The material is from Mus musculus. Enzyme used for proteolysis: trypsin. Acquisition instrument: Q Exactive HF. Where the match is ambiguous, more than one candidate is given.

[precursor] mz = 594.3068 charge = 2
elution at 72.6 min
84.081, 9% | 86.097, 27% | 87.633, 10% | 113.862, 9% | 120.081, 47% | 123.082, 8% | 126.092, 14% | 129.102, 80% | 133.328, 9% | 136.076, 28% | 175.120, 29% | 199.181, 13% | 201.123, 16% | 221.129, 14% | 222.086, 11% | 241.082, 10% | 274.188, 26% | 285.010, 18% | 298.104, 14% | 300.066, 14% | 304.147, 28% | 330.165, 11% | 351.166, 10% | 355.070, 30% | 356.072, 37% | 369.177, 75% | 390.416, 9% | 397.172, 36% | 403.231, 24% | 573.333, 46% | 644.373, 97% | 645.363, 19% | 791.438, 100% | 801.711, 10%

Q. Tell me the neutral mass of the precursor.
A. Subtract 1.00728 from the m/z and multiply the result by 2: 1186.599 Da.

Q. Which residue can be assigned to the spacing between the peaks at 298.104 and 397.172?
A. The distance between the peaks is 99.068, which fits the residue mass of valine (V), 99.068.

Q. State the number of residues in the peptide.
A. A total of 10 residues.

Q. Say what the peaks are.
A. 175.120 y1, 274.188 y2, 403.231 y3, 573.333 y4, 644.373 y5, 791.438 y6, 241.082 b2, 298.104 b3, 397.172 b4, 369.177 a4, 120.081 immonium F, 126.092 immonium K(ac)-NH3

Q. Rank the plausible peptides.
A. [Gln->pyro-Glu]-QEGVFAK[Acetyl]EVR, 0.99

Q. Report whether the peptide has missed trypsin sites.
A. Zero.

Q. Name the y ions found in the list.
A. y1, y2, y3, y4, y5 and y6.

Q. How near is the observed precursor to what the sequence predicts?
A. By calculation the m/z is 594.3064, which means an error of +0.7 ppm.